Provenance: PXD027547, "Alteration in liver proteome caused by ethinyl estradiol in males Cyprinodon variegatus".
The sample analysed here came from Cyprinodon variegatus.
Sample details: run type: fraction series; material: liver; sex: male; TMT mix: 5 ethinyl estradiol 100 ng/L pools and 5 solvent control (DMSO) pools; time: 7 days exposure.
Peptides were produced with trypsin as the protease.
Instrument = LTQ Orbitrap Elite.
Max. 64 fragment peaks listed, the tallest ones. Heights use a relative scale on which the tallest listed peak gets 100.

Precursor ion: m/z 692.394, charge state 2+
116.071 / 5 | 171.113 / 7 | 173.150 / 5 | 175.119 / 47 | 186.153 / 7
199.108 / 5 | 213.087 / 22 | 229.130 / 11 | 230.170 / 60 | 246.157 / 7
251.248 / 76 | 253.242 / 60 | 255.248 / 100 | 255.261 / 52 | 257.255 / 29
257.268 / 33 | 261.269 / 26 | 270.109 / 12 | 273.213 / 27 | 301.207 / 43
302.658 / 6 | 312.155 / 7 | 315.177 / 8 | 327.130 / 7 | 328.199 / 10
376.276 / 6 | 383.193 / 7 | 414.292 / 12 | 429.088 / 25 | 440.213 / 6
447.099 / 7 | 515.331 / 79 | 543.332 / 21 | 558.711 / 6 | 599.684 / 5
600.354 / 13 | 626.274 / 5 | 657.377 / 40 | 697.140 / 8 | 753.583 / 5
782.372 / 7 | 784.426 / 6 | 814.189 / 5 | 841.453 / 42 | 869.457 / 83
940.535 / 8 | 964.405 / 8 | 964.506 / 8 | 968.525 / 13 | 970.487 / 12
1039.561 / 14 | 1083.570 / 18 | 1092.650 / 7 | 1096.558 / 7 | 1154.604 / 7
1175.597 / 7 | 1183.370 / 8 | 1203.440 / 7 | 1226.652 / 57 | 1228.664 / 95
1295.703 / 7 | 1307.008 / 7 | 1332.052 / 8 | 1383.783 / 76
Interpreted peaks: 175.119 y_1 +R, 246.157 y_2 +A, 515.331 y_5 +VAV, 784.426 y_8 +GPD, 841.453 y_9 +G, 970.487 y_10 +E, 1083.570 y_11 +L, 301.207 b_1 +[+229.1629]-A, 414.292 b_2 +L, 543.332 b_3 +E, 600.354 b_4 +G, 657.377 b_5 +G, 869.457 b_7 +PD, 968.525 b_8 +V, 1039.561 b_9 +A, 229.130 y_2-NH3, 328.199 y_3-NH3, 273.213 a_1, 940.535 a_8, 1383.783 prec, 270.109 int GPD, 312.155 int PDV, 327.130 int GGPD, 383.193 int PDVA, 230.170 whole tag
Proposed sequence: [+229.1629]-ALEGGPDVAVAR
Confidence in the match: very high, 99%
Intensity explained: 47%
Precursor neutral mass: 1382.773 Da